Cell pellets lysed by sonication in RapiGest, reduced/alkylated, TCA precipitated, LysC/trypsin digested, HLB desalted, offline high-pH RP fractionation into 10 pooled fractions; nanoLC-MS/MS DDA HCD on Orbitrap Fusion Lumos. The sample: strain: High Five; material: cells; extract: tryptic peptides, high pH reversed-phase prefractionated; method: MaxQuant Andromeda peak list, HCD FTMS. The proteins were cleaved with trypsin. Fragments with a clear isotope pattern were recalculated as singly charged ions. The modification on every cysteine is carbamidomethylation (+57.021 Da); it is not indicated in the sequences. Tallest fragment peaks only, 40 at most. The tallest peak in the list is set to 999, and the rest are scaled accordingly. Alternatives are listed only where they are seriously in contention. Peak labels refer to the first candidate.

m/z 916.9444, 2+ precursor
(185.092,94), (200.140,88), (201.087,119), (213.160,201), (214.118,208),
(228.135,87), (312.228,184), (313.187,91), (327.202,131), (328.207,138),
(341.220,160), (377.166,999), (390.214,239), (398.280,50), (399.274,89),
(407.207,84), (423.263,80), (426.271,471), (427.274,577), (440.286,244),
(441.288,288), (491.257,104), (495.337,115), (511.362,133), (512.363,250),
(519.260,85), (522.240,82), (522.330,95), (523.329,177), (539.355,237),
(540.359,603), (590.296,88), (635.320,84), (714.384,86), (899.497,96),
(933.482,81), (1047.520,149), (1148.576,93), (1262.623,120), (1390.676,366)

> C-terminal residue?
Arginine, symbol R.

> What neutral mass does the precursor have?
1831.874 Da, where the mass equals 2 times (m/z − 1.00728).

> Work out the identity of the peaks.
407.207 y3 +TMR
522.240 y4 +N[+0.9840]
635.320 y5 +L
933.482 y8 +AQV
1047.520 y9 +N
1148.576 y10 +T
1262.623 y11 +N
1390.676 y13 +GA
201.087 b2 +EA

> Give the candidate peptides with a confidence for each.
EALEGANTNAQVLN[+0.9840]TMR (98%)

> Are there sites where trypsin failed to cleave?
None were missed.

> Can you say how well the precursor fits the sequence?
The computed m/z is 916.9440; the error is therefore +0.4 ppm.

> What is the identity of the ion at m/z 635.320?
m/z 635.320 is labelled y5, which refers to the last 5 residues (LNTMR), charge 1+.